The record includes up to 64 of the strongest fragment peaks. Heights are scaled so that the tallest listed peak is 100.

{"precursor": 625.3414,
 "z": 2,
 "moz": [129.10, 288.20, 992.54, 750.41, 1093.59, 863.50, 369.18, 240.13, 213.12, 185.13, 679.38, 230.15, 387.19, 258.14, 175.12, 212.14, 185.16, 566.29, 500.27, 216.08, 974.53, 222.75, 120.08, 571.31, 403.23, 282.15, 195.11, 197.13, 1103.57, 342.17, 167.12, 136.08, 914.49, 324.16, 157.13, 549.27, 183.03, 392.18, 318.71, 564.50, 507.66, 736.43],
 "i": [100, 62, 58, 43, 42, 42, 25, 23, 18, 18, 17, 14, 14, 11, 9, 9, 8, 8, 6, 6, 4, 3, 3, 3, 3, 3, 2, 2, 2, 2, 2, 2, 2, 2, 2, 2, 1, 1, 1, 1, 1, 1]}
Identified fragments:
| m/z | ion |
|---|---|
| 129.10 | a1 |
| 136.08 | imm(Y) |
| 157.13 | internal LA-CO |
| 175.12 | y1 |
| 185.13 | internal LA |
| 230.15 | a2 |
| 240.13 | b2-H2O |
| 258.14 | b2 |
| 288.20 | y2 |
| 369.18 | b3-H2O |
| 387.19 | b3 |
| 392.18 | internal LYD |
| 403.23 | y3 |
| 500.27 | b4 |
| 549.27 | y4-NH3 |
| 566.29 | y4 |
| 571.31 | b5 |
| 679.38 | y5 |
| 750.41 | y6 |
| 863.50 | y7 |
| 974.53 | y8-H2O |
| 992.54 | y8 |
| 1093.59 | y9 |
Assignment: (cam)-VTELALYDIR
Estimated probability: 0.85
Next best: none in contention
Mods: carbamidomethylation on the N-terminus
Elemental formula: C56H92N14O18
Cleavages seen: 9 of 9
Protein: Malate dehydrogenase (BJF96_g5591, A0A2J8CJ05)
Location: 44-53
Taxon: Verticillium dahliae
Order not shown by the fragments: none

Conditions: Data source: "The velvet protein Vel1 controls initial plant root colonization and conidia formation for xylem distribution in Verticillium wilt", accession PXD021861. This sample is of Verticillium dahliae JR2 origin. Sample details: strain: JR2; material: mycelium; medium: potato dextrose medium; time: 72 h growth; extract: GFP-Trap affinity pull-down. For digestion, trypsin was used. The instrument in this experiment was Q Exactive HF. Fragment m/z values are singly charged equivalents where a charge could be assigned, and as recorded otherwise.